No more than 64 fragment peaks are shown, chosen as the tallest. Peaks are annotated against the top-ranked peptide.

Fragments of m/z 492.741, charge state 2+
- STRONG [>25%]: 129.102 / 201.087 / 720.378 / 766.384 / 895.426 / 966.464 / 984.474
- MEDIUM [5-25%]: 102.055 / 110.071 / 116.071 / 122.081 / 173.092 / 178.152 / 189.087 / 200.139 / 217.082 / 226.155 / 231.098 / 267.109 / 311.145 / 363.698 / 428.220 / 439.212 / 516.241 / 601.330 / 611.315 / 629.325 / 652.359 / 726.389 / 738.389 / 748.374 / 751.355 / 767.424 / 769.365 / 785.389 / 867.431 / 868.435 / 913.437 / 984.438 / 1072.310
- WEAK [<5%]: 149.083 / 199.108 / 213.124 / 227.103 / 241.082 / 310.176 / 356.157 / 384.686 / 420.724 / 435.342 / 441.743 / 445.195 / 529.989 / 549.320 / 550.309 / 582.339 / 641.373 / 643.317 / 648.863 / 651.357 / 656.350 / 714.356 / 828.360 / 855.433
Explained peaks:
y3 +HEA 356.16
y6 +TRI 726.39
y6(2+) 363.70
y7 +E 855.43
y7(2+) 428.22
b4 516.24
b5 +I 629.33
b6 +H 766.38
b7 +E 895.43
y2-H2O 201.09
b2-H2O 241.08
b5-H2O 611.32
b6-H2O 748.37
b7-H2O(2+) 439.21
a1 102.06
a2 231.10
a5 601.33
a6 738.39
a7 867.43
p 984.47
immonium H 110.07
Interpretation: EETRIHEA
Posterior probability: 99%
Elemental formula: C40H65N13O16; Cleavages seen: 6 of 7; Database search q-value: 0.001; Neutral mass: 983.467 Da; Stretches of unproven order: T3-R4

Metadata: Source species: Homo sapiens. The sample: strain: HCT116; material: colon cancer cells. The peptides under study were measured in the absence of a protease digestion step. Mass spectrometer: Orbitrap Fusion Lumos.